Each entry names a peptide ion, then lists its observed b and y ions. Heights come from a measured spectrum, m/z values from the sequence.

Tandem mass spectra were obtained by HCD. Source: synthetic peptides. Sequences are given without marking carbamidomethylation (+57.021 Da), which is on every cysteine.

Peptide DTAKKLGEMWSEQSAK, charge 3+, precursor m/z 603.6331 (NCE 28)
```text
147.113 / 0.510 = y(1)
217.082 / 0.300 = b(2)
218.150 / 0.160 = y(2)
305.182 / 0.150 = y(3)
416.214 / 0.060 = b(4)
418.201 / 0.140 = y(7)^2
433.241 / 0.130 = y(4)
483.721 / 0.050 = y(8)^2
487.752 / 0.100 = b(9)^2
562.283 / 0.230 = y(5)
580.792 / 0.140 = b(10)^2
624.308 / 0.070 = b(11)^2
649.315 / 1.000 = y(6)
657.393 / 0.080 = b(6)
688.829 / 0.120 = b(12)^2
697.343 / 0.150 = y(12)^2
761.390 / 0.250 = y(13)^2
796.909 / 0.480 = y(14)^2
831.893 / 0.100 = b(15)^2
835.394 / 0.640 = y(7)
843.457 / 0.130 = b(8)
966.435 / 0.150 = y(8)
974.498 / 0.110 = b(9)
1265.583 / 0.050 = y(11)
```

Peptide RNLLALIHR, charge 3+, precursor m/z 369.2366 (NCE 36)
```text
156.593 / 0.090 = y(2)^2
175.119 / 0.780 = y(1)
213.135 / 0.030 = y(3)^2
269.677 / 0.010 = y(4)^2
271.151 / 0.710 = b(2)
312.178 / 0.560 = y(2)
384.235 / 1.000 = b(3)
425.262 / 0.610 = y(3)
497.319 / 0.460 = b(4)
538.346 / 0.350 = y(4)
568.357 / 0.490 = b(5)
609.383 / 0.400 = y(5)
681.441 / 0.080 = b(6)
```

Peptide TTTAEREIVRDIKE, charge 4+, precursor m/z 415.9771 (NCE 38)
```text
148.060 / 1.000 = y(1)
203.103 / 0.262 = b(2)
276.155 / 0.275 = y(2)
380.222 / 0.038 = y(6)^2
386.559 / 0.025 = y(9)^3
389.239 / 0.062 = y(3)
436.764 / 0.025 = y(7)^2
453.253 / 0.100 = y(11)^3
486.935 / 0.075 = y(12)^3
579.336 / 0.137 = y(9)^2
643.857 / 0.100 = y(10)^2
660.367 / 0.062 = y(5)
679.375 / 0.462 = y(11)^2
729.899 / 0.275 = y(12)^2
759.436 / 0.050 = y(6)
872.520 / 0.050 = y(7)
1001.563 / 0.038 = y(8)
```

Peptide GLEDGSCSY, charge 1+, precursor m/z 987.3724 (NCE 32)
```text
171.113 / 0.770 = b(2)
182.081 / 0.190 = y(1)
269.113 / 0.480 = y(2)
300.155 / 0.280 = b(3)
415.182 / 0.310 = b(4)
429.144 / 1.000 = y(3)
472.204 / 0.170 = b(5)
516.176 / 0.090 = y(4)
559.236 / 0.310 = b(6)
573.197 / 0.050 = y(5)
688.224 / 0.080 = y(6)
719.266 / 0.050 = b(7)
817.267 / 0.060 = y(7)
```

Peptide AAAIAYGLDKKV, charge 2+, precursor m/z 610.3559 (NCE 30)
```text
118.086 / 0.030 = y(1)
143.081 / 0.320 = b(2)
214.119 / 0.960 = b(3)
246.181 / 0.190 = y(2)
327.203 / 0.410 = b(4)
374.276 / 0.340 = y(3)
398.240 / 0.230 = b(5)
447.258 / 0.120 = y(8)^2
489.303 / 0.070 = y(4)
503.800 / 0.180 = y(9)^2
539.319 / 0.350 = y(10)^2
551.816 / 0.050 = b(11)^2
574.837 / 0.090 = y(11)^2
602.387 / 0.040 = y(5)
618.325 / 0.040 = b(7)
659.409 / 0.420 = y(6)
822.472 / 0.640 = y(7)
846.436 / 0.080 = b(9)
893.509 / 1.000 = y(8)
1006.593 / 0.210 = y(9)
1077.630 / 0.160 = y(10)
```

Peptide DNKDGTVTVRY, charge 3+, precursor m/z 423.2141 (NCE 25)
```text
182.081 / 0.030 = y(1)
230.077 / 0.020 = b(2)
269.653 / 0.100 = y(4)^2
316.138 / 0.020 = b(6)^2
319.187 / 0.020 = y(5)^2
338.182 / 0.080 = y(2)
358.172 / 0.010 = b(3)
437.251 / 0.250 = y(3)
473.199 / 0.030 = b(4)
519.783 / 0.050 = y(9)^2
530.221 / 0.030 = b(5)
538.298 / 1.000 = y(4)
576.804 / 0.010 = y(10)^2
631.268 / 0.210 = b(6)
637.367 / 0.140 = y(5)
730.337 / 0.030 = b(7)
```

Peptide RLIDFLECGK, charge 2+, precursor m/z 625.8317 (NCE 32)
```text
147.113 / 0.180 = y(1)
204.134 / 0.600 = y(2)
364.165 / 0.780 = y(3)
493.208 / 0.190 = y(4)
498.303 / 0.680 = b(4)
606.292 / 0.070 = y(5)
645.372 / 0.410 = b(5)
753.360 / 0.270 = y(6)
758.456 / 0.560 = b(6)
868.387 / 0.070 = y(7)
887.499 / 1.000 = b(7)
981.471 / 0.060 = y(8)
1047.529 / 0.220 = b(8)
1104.551 / 0.250 = b(9)
```